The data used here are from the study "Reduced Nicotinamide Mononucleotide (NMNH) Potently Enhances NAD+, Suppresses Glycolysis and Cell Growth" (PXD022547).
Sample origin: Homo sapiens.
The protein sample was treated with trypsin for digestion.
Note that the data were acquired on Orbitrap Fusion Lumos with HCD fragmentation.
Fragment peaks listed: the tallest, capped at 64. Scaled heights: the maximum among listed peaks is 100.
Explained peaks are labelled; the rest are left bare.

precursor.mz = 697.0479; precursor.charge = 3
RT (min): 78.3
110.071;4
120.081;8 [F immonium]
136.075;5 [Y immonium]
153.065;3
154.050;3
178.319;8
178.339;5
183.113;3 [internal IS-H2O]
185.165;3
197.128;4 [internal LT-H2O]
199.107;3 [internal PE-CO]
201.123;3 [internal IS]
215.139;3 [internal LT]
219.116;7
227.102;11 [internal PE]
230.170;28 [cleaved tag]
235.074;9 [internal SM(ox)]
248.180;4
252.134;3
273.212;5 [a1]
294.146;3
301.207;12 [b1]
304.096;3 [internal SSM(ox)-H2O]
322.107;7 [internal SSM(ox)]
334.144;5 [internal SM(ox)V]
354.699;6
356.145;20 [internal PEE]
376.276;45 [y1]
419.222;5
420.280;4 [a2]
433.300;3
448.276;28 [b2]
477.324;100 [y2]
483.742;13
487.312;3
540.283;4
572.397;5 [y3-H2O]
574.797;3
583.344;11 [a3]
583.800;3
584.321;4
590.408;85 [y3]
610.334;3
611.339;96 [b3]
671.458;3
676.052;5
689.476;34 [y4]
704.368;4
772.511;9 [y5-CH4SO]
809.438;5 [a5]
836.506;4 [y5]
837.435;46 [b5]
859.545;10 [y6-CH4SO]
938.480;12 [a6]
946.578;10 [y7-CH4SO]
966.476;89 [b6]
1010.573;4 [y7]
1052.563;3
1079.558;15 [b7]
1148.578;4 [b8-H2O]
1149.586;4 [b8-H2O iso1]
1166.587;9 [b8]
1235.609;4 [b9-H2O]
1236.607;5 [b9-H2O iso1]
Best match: (tmt)-AFYPEEISSM(ox)VLTK(tmt) - very high
Modifications: a TMT 6/10/11-plex tag on the N-terminus, oxidation on M10 and a TMT 6/10/11-plex tag on K14
Elemental formula: C90[13C]8H155N17[15N]2O28S
Calculated mass: 2088.1219 Da
Error: -0.0 ppm
Explained intensity: 88%
Bonds covered: 12 of 13
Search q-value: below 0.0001
Residues whose order the peaks leave open: P4-E5